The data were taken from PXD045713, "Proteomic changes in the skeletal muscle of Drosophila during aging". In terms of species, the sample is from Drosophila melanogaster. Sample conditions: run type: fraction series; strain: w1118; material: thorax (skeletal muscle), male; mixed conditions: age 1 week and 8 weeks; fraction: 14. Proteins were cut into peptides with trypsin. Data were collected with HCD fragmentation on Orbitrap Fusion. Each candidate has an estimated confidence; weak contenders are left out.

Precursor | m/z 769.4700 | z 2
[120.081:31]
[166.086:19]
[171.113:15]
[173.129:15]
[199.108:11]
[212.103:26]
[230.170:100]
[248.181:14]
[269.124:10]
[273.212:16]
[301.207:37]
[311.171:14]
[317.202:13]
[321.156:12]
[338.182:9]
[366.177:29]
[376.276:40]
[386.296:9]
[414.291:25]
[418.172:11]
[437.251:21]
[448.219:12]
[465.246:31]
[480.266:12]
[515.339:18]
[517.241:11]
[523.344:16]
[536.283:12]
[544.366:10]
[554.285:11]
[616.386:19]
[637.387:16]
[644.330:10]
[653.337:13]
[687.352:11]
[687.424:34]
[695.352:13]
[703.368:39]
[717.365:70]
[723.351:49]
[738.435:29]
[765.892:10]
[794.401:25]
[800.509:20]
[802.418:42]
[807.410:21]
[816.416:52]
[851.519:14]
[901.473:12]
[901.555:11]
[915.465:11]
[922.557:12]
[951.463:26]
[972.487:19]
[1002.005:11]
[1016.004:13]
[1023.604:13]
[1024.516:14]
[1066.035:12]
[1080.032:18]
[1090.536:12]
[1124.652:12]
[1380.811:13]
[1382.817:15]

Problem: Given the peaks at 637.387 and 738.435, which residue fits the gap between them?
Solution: Here the gap is 101.048, a match for threonine (T) with its residue mass of 101.048.

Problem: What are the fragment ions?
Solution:
y1	376.276
y2	523.344
y3	637.387
y4	738.435
y5	851.519
y6	922.557
y7	1023.604
y8	1124.652
b1	301.207
b2	414.291
b3	515.339
b4	616.386
b5	687.424
b6	800.509
b7	901.555
a1	273.212
a2	386.296
imm F	120.081
whole tag	230.170

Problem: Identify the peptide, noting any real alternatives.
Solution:
- (tmt)-ALTTAITNFK(tmt) (0.99)

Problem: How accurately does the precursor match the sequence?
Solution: Theoretical m/z 769.4713; mass error -1.7 ppm.

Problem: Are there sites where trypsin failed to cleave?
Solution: No missed sites.

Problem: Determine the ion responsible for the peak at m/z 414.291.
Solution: Ion: b2. m/z: 414.291. Corresponds to the first 2 residues (AL), charge 1+.